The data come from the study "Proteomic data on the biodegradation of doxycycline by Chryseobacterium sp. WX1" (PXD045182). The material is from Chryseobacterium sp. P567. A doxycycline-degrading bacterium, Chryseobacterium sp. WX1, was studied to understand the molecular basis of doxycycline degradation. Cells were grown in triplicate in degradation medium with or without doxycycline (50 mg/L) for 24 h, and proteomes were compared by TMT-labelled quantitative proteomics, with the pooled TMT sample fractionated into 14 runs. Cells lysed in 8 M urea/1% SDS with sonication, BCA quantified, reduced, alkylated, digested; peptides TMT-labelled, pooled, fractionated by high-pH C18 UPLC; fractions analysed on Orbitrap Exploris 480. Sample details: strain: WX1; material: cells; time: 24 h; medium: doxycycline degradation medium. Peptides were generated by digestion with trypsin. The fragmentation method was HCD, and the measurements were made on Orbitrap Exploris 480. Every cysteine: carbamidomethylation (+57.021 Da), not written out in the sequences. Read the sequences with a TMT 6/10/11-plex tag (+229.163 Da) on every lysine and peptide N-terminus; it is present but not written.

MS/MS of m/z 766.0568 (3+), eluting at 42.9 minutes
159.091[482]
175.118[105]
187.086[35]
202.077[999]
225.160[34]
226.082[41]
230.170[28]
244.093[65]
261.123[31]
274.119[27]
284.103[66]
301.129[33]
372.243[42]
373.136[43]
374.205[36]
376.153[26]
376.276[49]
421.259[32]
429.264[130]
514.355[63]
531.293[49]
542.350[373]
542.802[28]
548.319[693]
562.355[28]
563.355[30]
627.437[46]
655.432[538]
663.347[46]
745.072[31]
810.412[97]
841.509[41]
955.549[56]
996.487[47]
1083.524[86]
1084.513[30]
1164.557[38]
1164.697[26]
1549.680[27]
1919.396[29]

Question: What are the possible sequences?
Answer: AAGLLWNEESWFDPYLR
Conf.: almost certain

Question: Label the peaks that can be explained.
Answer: 159.09 imm(W); 175.12 y1; 226.08 internal NE-H2O; 230.17 whole tag; 244.09 internal NE; 261.12 internal PY; 274.12 internal SW; 301.13 internal WN; 372.24 b2; 373.14 internal NEE; 374.21 internal PYL; 429.26 b3; 514.36 a4; 531.29 y4-NH3; 542.35 b4; 548.32 y4; 627.44 a5; 655.43 b5; 663.35 y5; 810.41 y6; 841.51 b6; 955.55 b7; 996.49 y7; 1083.52 y8

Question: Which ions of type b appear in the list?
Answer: b2, b3, b4, b5, b6 and b7.

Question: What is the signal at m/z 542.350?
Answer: The identity of the m/z 542.350 peak is b4: the first 4 residues (AAGL), charge 1+.

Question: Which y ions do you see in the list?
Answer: y1, y4, y5, y6, y7 and y8.